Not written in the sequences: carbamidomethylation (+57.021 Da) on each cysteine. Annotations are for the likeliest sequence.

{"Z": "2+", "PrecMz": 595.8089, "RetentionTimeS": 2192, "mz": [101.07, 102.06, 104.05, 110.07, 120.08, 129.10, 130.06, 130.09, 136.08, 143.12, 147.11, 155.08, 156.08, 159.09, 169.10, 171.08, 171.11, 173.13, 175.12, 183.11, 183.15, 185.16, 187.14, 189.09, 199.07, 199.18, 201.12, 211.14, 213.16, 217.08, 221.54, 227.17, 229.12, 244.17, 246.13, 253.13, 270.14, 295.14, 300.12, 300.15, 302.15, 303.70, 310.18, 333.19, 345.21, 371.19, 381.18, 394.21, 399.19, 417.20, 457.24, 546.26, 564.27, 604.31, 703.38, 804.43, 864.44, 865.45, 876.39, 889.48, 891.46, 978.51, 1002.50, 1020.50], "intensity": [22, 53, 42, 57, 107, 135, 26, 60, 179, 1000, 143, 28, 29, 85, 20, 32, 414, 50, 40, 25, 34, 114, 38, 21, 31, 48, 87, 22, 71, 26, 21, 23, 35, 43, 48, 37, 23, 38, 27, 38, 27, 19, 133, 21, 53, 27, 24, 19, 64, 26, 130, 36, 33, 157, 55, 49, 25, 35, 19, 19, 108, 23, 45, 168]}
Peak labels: [(147.11, "y(1)+ +K"), (310.18, "y(2)+ +Y"), (457.24, "y(3)+ +F"), (604.31, "y(4)+ +F"), (703.38, "y(5)+ +V"), (804.43, "y(6)+ +T"), (891.46, "y(7)+ +S"), (1020.50, "y(8)+ +E"), (171.11, "b(2)+ +AV"), (300.15, "b(3)+ +E"), (129.10, "y(1)-H2O+"), (130.09, "y(1)-NH3+"), (1002.50, "y(8)-H2O+"), (143.12, "a(2)+"), (171.08, "int ST-H2O"), (173.13, "int TV-CO"), (183.11, "int TV-H2O"), (189.09, "int ST"), (199.07, "int ES-H2O"), (201.12, "int TV"), (217.08, "int ES"), (229.12, "int VE"), (295.14, "int FF"), (394.21, "int VFF"), (102.06, "imm. E"), (120.08, "imm. F"), (136.08, "imm. Y")]
Best hit: AVESTVFFYK (99%)
Calculated monoisotopic mass: 1189.6019 Da | Explained intensity: 71% | Backbone bonds with an ion: 8 of 9 | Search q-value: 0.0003 | Specificity: one end was not made by the enzyme | Residues the ladder does not order: A1-V2

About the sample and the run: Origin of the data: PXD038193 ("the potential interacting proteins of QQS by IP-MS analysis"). The sample analysed here came from Arabidopsis thaliana. Conditions of this sample: material: anthers; time: flower stage 12-15; genotype: wild type; extract: anti-FLAG immunoprecipitation. Proteins were digested with trypsin. Setup: LTQ, HCD.